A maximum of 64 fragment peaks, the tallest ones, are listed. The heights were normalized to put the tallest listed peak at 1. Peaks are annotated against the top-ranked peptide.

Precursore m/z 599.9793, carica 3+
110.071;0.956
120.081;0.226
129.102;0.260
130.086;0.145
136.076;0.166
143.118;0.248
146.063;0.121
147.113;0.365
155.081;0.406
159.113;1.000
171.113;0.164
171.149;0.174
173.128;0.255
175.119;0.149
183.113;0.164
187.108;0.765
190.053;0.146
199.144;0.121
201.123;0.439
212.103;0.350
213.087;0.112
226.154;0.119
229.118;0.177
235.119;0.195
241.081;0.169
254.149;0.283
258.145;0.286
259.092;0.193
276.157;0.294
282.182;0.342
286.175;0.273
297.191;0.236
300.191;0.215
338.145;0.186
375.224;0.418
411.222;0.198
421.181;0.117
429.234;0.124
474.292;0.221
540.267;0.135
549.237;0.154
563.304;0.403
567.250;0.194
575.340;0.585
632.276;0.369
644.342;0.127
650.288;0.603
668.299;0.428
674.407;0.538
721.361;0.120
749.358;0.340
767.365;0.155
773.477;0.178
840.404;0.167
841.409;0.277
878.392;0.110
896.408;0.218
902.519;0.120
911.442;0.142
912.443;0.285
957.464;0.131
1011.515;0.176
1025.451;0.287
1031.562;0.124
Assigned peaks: {"y1 +K": 147.11, "y2 +E": 276.16, "y3 +V": 375.22, "y4 +V": 474.29, "y5 +T": 575.34, "y6 +V": 674.41, "y7 +V": 773.48, "y8 +E": 902.52, "y9 +E": 1031.56, "b3 +EAH": 338.15, "b5 +TQ": 567.25, "b6 +T": 668.30, "b7 +V": 767.37, "b8 +E": 896.41, "b9 +E": 1025.45, "y1-H2O": 129.10, "y1-NH3": 130.09, "y2-H2O": 258.15, "b4-H2O": 421.18, "b5-H2O": 549.24, "b6-H2O": 650.29, "b7-H2O": 749.36, "b8-H2O": 878.39, "internal VV-CO": 171.15, "internal TV-CO": 173.13, "internal TV-H2O": 183.11, "internal VV": 199.14, "internal TV": 201.12, "internal VE": 229.12, "internal EE-H2O": 241.08, "internal EE": 259.09, "internal VVT-H2O": 282.18, "internal VVT": 300.19, "internal EVVT": 429.23, "immonium H": 110.07}
Putative peptide: EAHTQTVEEVVTVVEK
Probability: 99%
PTMs: none
Share of listed intensity explained: 56%
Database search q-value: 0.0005
Precursor neutral mass: 1796.916 Da
Stretches of unproven order: E1-H3, T4-Q5

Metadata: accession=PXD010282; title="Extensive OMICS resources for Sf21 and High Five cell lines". Species in the dataset: Spodoptera frugiperda and Trichoplusia ni. Recorded for this sample: strain: Sf21; material: cells; extract: tryptic peptides, high pH reversed-phase prefractionated; method: MaxQuant Andromeda peak list, HCD FTMS. Cleaved with trypsin. Processing: isotope clusters collapsed and converted to charge 1; other peaks left as measured.